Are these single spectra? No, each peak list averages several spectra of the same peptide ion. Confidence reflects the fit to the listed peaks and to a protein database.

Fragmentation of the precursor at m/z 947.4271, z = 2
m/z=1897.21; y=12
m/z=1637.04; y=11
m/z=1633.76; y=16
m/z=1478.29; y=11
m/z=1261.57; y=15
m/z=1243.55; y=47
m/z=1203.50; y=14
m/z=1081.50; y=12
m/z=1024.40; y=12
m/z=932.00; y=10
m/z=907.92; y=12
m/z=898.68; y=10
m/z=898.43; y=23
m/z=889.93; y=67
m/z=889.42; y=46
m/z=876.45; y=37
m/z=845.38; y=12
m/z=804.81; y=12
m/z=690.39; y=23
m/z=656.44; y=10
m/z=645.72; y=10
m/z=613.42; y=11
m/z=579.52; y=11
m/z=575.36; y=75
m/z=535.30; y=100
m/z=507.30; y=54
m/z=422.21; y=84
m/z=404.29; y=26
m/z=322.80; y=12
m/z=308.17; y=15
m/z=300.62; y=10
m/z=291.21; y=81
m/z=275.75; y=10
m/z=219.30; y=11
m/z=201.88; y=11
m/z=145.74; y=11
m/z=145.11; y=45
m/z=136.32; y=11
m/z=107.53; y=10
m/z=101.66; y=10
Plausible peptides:
- [iTRAQ4plex]-YGGISS[Phospho]NDGEDGNIK[iTRAQ4plex] | about even, 50%
- [iTRAQ4plex]-YGGIS[Phospho]SNDGEDGNIK[iTRAQ4plex] | about even, 45%
The fragments leave the site open.
Fragment assignments for the leading candidate: 291.21 [y1], 404.29 [y2], 575.36 [y4], 690.39 [y5], 876.45 [y7], 308.17 [b1], 422.21 [b3], 535.30 [b4], 1261.57 [y11-H3PO4], 507.30 [a4], 898.43 [precursor-H3PO4 2+], 145.11 [whole tag]

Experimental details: Origin (species): Plasmodium falciparum. Ions fragmented via HCD.